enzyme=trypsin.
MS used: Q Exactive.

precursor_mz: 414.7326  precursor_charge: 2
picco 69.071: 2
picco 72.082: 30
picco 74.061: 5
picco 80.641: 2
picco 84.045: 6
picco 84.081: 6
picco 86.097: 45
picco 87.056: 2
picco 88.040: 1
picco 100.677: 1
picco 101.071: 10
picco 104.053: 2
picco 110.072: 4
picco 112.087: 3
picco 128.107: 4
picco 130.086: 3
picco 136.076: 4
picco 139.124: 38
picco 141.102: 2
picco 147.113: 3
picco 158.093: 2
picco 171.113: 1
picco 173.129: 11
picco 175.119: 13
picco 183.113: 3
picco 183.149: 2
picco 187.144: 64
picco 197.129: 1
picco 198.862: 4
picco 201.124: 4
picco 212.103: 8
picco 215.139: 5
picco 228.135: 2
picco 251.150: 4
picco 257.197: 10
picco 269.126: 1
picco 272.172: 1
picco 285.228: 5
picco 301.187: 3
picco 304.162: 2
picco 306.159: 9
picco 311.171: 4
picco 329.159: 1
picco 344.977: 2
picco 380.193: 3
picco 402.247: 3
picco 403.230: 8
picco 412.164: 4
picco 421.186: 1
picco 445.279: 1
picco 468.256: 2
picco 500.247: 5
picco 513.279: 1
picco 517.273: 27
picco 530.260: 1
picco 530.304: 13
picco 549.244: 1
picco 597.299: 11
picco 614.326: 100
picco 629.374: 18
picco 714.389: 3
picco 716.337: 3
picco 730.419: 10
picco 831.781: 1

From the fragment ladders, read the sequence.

Precursor m/z = 414.7326, charge = 2+, neutral mass = 827.451 Da.

y series, read from the C-terminus, starting from water plus a proton (19.018):
y1 175.119: +156.101 = R
y2 304.162: +129.043 = E
y3 403.230: +99.068 = V
y4 517.273: +114.043 = N
y5 614.326: +97.053 = P
Difference between MH+ and the last y ion: 214.13 = maybe L/I + T; order not shown

Reading, N- to C-terminus: <214.13>PNVER (unresolved stretches are given as masses).

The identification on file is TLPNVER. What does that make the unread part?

Gap 214.13 -> TL (214.132)
Total: 827.450 Da calculated, 827.451 Da from the precursor.

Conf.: 99%
Identified fragments:
m/z 72.082: Imm-V
m/z 74.061: a1+
m/z 84.045: Imm-E-H2O
m/z 86.097: Imm-L/I
m/z 87.056: Imm-N
m/z 112.087: Imm-R-NH3
m/z 158.093: y1-NH3+
m/z 175.119: y1+
m/z 187.144: a2+
m/z 197.129: b2-H2O+
m/z 212.103: internal PN
m/z 215.139: b2+
m/z 304.162: y2+
m/z 311.171: internal PNV
m/z 403.230: y3+
m/z 500.247: y4-NH3+
m/z 517.273: y4+
m/z 597.299: y5-NH3+
m/z 614.326: y5+
Another precursor seems to contribute: VTVQNLR/2 at m/z 415.25, with b2+ 201.124, y3+ 402.247, y4+ 530.304, y5+ 629.374, y6+ 730.419